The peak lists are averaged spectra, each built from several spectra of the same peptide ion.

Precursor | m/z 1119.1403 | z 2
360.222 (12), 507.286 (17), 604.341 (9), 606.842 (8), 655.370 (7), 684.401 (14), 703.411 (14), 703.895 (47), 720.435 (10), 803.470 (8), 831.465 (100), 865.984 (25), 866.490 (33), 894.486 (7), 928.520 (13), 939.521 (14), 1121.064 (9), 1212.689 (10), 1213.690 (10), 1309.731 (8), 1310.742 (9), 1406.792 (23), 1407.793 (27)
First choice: VFLFPVQPPPPPPPAGLLEPK, probability 0.90
Calculated mass: 2236.2660 Da | Bond coverage: 7 of 20
Labelled peaks: 1212.689 = y12, 606.842 = y12++, 1309.731 = y13, 655.370 = y13++, 1406.792 = y14, 703.895 = y14++, 865.984 = y17++, 939.521 = y18++, 360.222 = b3, 507.286 = b4, 604.341 = b5, 703.411 = b6, 831.465 = b7, 928.520 = b8, 803.470 = a7, 866.490 = y17++ isotope, 1213.690 = y12 isotope, 1310.742 = y13 isotope, 1407.793 = y14 isotope

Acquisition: The material is from Zea mays. Fragmented by CID.